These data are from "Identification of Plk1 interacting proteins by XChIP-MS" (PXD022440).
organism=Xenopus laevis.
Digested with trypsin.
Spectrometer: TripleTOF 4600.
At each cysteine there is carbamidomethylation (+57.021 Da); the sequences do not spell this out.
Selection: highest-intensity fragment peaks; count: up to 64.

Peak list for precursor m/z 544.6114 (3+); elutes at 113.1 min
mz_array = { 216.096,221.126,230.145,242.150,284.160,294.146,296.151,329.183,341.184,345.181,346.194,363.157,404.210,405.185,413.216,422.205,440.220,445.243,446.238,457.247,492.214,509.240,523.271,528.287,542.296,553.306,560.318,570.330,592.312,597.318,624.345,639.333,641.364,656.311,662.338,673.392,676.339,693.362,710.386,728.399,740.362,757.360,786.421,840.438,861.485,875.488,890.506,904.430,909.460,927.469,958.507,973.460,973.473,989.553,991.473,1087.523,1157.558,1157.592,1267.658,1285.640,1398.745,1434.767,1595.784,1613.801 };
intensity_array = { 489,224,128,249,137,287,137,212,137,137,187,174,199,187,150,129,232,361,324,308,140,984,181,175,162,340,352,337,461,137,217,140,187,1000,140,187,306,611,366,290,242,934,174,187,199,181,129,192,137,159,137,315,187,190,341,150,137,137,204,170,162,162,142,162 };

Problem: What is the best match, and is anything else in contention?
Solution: {"TNLQLASFTFSQM[Oxidation]K": "almost certain, 99%"}

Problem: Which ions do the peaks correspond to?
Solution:
294.15	y2
422.21	y3
509.24	y4
656.31	y5
757.36	y6
904.43	y7
991.47	y8
216.10	b2
329.18	b3
457.25	b4
570.33	b5
641.36	b6
728.40	b7
405.19	y3-NH3
445.24	y4-CH4SO
492.21	y4-NH3
592.31	y5-CH4SO
693.36	y6-CH4SO
927.47	y8-CH4SO
973.46	y8-H2O
1157.56	y10-H2O
1285.64	y11-H2O
440.22	b4-NH3
553.31	b5-NH3
624.35	b6-NH3
710.39	b7-H2O
958.51	b9-H2O
242.15	internal LQ

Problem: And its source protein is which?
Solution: Vitellogenin-A2 (P18709), residues 581 to 594 (shared; other genes: 1).